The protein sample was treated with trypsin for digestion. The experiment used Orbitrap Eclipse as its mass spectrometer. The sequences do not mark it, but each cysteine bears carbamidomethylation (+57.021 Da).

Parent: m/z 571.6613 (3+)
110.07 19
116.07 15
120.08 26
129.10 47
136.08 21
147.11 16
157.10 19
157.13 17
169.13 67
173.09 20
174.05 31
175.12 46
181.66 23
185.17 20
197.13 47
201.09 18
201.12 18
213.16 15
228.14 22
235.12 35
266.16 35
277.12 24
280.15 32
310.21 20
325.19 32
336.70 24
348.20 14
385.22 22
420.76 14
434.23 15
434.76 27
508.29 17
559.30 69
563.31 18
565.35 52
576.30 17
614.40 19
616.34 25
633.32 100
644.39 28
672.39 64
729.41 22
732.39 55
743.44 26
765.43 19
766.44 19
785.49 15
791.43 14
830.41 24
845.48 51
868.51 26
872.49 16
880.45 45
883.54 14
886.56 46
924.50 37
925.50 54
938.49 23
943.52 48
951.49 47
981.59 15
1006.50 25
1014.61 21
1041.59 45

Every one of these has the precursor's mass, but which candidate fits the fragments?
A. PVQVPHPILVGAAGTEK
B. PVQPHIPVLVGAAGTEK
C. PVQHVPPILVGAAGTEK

Choose B, PVQPHIPVLVGAAGTEK. Matched b and y ions: 11 for A, 17 for B and 11 for C.

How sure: very strong
Peak annotations:
110.07  immonium H
129.10  y1-H2O
147.11  y1
169.13  a2
197.13  b2
228.14  int VGA
280.15  b5^2
310.21  int IPV
325.19  b3
336.70  b6^2
348.20  int PHI
385.22  b7^2
434.23  y4
434.76  b8^2
559.30  b5
576.30  y6
633.32  y7
644.39  a6
672.39  b6
732.39  y8
845.48  y9
868.51  b8
981.59  b9
1041.59  y11